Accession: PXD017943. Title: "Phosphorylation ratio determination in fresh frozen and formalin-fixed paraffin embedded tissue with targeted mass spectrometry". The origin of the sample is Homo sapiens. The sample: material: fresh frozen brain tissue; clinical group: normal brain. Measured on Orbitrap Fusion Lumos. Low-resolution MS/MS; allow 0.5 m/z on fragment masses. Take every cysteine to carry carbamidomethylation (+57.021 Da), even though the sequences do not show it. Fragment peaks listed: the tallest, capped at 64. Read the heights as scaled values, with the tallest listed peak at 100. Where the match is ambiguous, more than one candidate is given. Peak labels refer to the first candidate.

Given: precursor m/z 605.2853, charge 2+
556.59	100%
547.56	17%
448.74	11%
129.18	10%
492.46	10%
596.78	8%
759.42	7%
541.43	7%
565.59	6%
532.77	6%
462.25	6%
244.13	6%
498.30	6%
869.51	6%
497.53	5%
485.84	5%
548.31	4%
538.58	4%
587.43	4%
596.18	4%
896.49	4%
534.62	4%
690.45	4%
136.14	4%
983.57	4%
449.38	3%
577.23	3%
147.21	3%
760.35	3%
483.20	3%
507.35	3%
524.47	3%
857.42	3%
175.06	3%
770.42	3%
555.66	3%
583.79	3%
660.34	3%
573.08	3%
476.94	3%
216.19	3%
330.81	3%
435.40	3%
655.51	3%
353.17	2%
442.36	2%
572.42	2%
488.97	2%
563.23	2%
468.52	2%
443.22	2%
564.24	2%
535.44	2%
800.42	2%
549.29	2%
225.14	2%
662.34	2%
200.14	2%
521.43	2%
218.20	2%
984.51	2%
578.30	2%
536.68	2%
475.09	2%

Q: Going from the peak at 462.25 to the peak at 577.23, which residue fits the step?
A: For a gap of 114.98, the match is aspartate (D), with residue mass 115.03.

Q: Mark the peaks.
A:
* 175.06 = y1
* 216.19 = b2
* 244.13 = y2-H2O
* 353.17 = b3
* 448.74 = y8-H3PO4 2+
* 462.25 = y4
* 492.46 = y9-H3PO4 2+
* 556.59 = prec-H3PO4 2+
* 577.23 = y5
* 690.45 = y6
* 759.42 = y7-H3PO4
* 760.35 = y7-H3PO4 iso1
* 857.42 = y7
* 896.49 = y8-H3PO4
* 983.57 = y9-H3PO4
* 984.51 = y9-H3PO4 iso1

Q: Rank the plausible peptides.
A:
1) KSHS(+79.97)LDSLSR (98%)

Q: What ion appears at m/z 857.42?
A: m/z: 857.42 | Ion: y7 | Description: the last 7 residues (SLDSLSR), charge 1+

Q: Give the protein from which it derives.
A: Coiled-coil domain-containing protein 177 (CCDC177, Q9NQR7), residues 229 to 238.

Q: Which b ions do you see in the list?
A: b2 and b3.